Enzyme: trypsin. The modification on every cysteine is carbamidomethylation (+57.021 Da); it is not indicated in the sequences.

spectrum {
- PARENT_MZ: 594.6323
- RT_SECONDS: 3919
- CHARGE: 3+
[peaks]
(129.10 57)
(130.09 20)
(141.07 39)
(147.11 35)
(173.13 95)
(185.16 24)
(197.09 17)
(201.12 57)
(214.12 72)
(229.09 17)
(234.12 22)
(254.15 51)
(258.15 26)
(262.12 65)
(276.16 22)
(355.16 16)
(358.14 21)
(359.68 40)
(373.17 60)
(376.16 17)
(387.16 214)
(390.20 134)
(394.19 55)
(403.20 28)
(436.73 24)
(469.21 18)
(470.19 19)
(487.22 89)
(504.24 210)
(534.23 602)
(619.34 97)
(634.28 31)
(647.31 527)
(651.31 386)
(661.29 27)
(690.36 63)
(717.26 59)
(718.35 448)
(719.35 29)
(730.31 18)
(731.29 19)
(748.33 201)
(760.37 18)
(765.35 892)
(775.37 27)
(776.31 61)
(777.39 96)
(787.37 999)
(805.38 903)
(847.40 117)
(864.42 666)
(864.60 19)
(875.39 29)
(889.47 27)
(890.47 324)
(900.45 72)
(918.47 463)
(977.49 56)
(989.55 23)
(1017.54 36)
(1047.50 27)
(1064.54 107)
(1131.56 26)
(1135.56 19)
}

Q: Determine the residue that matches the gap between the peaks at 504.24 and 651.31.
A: Observed 147.07, residue mass 147.07, matched to phenylalanine (F).

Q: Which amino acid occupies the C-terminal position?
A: Lysine [K].

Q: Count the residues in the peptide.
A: 15 residues long.

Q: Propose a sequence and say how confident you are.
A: RDDFIASIVNFNNEK
Certainty: 99%
Alternative assignments: none

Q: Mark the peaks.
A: y1-H2O (129.10), y1-NH3 (130.09), y1 (147.11), internal-SI-CO (173.13), internal-SI (201.12), internal-VN (214.12), internal-NN (229.09), internal-NF-CO (234.12), y2-H2O (258.15), internal-NF (262.12), y2 (276.16), internal-NNE (358.14), b6(2+) (359.68), y3-NH3 (373.17), internal-NFN (376.16), b3 (387.16), y3 (390.20), b7-H2O(2+) (394.19), b7(2+) (403.20), y4-NH3 (487.22), y4 (504.24), b4 (534.23), y5-NH3 (634.28), b5 (647.31), y5 (651.31), a6 (690.36), b6 (718.35), y6-NH3 (748.33), y6 (765.35), a7 (777.39), b7-H2O (787.37), b7 (805.38), y7-NH3 (847.40), y7 (864.42), a8 (890.47), b8 (918.47), b9 (1017.54), y9 (1064.54)

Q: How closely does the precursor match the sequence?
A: The computed m/z is 594.6321; the error is therefore +0.4 ppm.